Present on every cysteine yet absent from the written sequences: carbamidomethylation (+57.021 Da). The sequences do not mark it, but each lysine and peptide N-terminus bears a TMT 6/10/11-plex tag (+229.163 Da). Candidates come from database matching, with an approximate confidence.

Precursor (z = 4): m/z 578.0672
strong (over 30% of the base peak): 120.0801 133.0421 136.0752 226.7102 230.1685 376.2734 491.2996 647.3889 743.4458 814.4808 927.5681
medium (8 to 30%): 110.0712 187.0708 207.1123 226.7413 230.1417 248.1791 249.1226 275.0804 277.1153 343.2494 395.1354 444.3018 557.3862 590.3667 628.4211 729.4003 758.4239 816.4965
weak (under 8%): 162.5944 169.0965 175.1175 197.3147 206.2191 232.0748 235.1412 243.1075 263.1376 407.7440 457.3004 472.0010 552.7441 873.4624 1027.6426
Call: LTLADALVYACNQGVDK (99%)
Modified residues: only the fixed ones
Monoisotopic mass: 2308.2503 Da
Mass error: -4.6 ppm
Share of listed intensity explained: 72%
Cleavages seen: 11 of 16
Observed mass: 2308.240 Da
Order taken from the database: V8-Q13
Peak annotations: y2 at 491.2996, b5 at 743.4458, b6 at 814.4808, y1 at 376.2734, cleaved tag at 230.1685, y4 at 647.3889, imm Y at 136.0752, b7 at 927.5681, imm C(cam) at 133.0421, b3 at 557.3862, y3 at 590.3667, b2 at 444.3018, b4 at 628.4211, int(CN) at 275.0804, int(AD) at 187.0708, int(YAC) at 395.1354, y5-NH3 at 758.4239, b1 at 343.2494, int(VY-CO) at 235.1412, int(VY) at 263.1376, int(AC) at 232.0748, int(NQ) at 243.1075

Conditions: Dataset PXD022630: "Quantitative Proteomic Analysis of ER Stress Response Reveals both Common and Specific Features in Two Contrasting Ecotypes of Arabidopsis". The origin of the sample is Arabidopsis thaliana. Proteins were cut into peptides with trypsin. Spectra were acquired by HCD fragmentation; the instrument was Q Exactive.